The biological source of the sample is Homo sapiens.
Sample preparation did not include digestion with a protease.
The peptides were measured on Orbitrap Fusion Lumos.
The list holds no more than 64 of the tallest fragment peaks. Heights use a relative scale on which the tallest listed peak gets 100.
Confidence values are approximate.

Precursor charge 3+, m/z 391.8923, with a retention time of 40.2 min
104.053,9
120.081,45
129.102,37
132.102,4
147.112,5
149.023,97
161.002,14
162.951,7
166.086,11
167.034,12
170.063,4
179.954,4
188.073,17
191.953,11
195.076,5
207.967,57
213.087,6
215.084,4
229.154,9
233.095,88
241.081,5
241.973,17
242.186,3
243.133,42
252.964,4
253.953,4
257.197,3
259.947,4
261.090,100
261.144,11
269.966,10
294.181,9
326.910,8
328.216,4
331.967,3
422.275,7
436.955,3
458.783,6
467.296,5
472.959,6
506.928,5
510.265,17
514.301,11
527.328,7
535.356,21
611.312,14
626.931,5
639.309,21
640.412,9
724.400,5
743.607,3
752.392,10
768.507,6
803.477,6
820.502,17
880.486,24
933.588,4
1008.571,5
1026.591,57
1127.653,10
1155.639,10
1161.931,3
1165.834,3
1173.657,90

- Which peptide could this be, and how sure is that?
  (pyro)-QELRELKKF
P(correct): 99%
Close rivals: -

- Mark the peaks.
  120.081 = F immonium, 166.086 = y1, 213.087 = a2, 241.081 = b2, 294.181 = y2, 422.275 = y3, 458.783 = y7-NH3 2+, 467.296 = y7 2+, 510.265 = b4, 527.328 = internal RELK, 535.356 = y4, 611.312 = a5, 639.309 = b5, 724.400 = a6, 752.392 = b6, 803.477 = y6-NH3, 820.502 = y6, 880.486 = b7, 933.588 = y7, 1173.657 = p

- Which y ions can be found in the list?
  y1, y2, y3, y4, y6 and y7.